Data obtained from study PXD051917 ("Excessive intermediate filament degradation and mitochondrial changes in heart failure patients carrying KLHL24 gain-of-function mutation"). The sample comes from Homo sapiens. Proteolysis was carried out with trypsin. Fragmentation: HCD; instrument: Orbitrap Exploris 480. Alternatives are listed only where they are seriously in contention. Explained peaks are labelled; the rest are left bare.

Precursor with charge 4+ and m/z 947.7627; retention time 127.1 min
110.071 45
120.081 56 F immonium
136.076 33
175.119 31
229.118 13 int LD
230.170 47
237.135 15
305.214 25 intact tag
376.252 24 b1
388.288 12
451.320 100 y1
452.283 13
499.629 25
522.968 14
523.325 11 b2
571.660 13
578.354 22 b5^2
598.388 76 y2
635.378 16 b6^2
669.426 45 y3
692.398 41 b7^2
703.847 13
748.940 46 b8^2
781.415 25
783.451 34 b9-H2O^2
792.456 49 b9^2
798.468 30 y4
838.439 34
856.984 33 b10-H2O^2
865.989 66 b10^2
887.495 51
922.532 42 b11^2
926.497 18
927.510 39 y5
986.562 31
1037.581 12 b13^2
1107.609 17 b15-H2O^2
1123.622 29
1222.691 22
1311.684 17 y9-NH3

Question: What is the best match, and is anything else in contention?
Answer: (+304.21)-AFAEK(+304.21)NNLSFIETSALDSTNVEEAFK(+304.21) (0.99)

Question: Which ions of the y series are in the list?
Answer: y1, y2, y3, y4 and y5.

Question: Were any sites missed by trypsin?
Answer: The chain stayed uncut after K5, which makes 1.

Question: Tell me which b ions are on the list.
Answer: b1, b2, b5, b6, b7, b8, b9, b10, b11 and b13.

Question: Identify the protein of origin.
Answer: Ras-related protein Rab-11B (RAB11B, Q15907), residues 141 to 166.